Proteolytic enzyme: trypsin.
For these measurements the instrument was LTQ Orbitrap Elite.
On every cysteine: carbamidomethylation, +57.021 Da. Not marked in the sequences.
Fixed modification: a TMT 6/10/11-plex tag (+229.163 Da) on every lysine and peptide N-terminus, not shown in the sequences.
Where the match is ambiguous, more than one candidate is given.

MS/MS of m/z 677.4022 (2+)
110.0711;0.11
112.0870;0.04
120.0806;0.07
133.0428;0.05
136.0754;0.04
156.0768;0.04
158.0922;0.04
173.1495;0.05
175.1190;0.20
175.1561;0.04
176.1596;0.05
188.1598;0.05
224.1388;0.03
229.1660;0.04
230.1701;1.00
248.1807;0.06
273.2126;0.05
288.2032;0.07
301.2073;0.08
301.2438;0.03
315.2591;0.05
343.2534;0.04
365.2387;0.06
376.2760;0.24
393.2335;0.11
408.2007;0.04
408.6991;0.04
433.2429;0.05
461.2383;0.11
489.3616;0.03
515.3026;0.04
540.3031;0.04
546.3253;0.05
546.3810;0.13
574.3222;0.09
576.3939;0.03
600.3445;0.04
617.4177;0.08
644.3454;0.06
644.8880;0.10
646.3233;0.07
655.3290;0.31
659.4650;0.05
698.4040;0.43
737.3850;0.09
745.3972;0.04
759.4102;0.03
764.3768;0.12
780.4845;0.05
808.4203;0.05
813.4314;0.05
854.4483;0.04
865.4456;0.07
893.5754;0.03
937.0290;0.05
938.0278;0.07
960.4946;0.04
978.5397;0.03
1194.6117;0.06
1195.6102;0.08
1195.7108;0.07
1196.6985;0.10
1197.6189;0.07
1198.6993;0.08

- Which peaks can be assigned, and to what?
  [(133.0428, "imm C(cam)"), (136.0754, "imm Y"), (230.1701, "whole tag"), (273.2126, "a1"), (301.2073, "b1"), (376.2760, "y1"), (433.2429, "a2"), (461.2383, "b2"), (489.3616, "y2"), (546.3253, "a3"), (546.3810, "y3"), (574.3222, "b3"), (617.4177, "y4"), (737.3850, "b4"), (780.4845, "y5"), (808.4203, "b5"), (865.4456, "b6")]

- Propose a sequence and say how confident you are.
  ACLYAGIK
Confidence in the match: 0.99
Also possible: n/a

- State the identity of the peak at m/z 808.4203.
  At m/z 808.4203 the ion is b5, which denotes the first 5 residues (ACLYA), charge 1+.

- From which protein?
  Glutamine synthetase (Glul, P09606), residues 182 to 189.